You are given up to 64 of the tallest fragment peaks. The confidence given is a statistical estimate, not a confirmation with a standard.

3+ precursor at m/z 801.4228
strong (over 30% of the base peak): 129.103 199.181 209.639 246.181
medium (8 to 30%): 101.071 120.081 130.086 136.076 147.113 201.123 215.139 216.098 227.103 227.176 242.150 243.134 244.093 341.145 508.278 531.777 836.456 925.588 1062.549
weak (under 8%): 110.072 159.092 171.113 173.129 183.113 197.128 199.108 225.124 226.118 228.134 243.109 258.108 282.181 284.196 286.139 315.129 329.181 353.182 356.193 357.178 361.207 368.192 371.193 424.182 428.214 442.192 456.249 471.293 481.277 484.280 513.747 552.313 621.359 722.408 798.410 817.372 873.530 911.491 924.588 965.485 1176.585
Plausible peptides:
#1 LIGDAAKNQLTTNPENTIFDVK	0.99
Molecular formula: C105H172N28O36
Monoisotopic mass: 2401.2489 Da
Cleavages seen: 13 of 21
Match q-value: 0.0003
Stretches of unproven order: D4-Q9, L10-T12
Assignments: a2 199.181 | y2 246.181 | y1-H2O 129.103 | b2 227.176 | y9 1062.549 | y4 508.278 | F immonium 120.081 | y1 147.113 | int(NPE) 341.145 | y9++ 531.777 | y7 836.456 | int(PE) 227.103 | int(EN) 244.093 | int(QL) 242.150 | Q immonium 101.071 | int(TN) 216.098 | y1-NH3 130.086 | int(LT) 215.139 | int(NTI) 329.181 | int(TNPE) 442.192 | int(NQ) 243.109 | int(PE-CO) 199.108 | int(LT-H2O) 197.128 | y3 361.207 | b3 284.196 | int(IGD) 286.139 | int(GDAA) 315.129 | int(IG) 171.113 | int(IGDA) 357.178 | b9 911.491 | y6 722.408 | y10 1176.585 | int(NQL) 356.193 | y8 965.485 | int(DAA) 258.108 | y5 621.359 | b9++ 456.249

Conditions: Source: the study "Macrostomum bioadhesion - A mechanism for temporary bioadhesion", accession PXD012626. organism=Macrostomum lignano. Footprint, tail tissue or PNA pull-down proteins reduced (DTT), alkylated (iodoacetamide), digested with trypsin, chymotrypsin, V8, LysC or LysN, ZipTip C18 cleanup; nano-HPLC C18 column coupled to Q Exactive. Sample details: strain: DV1. Protease used: trypsin. Acquisition details: instrument Q Exactive, fragmentation HCD.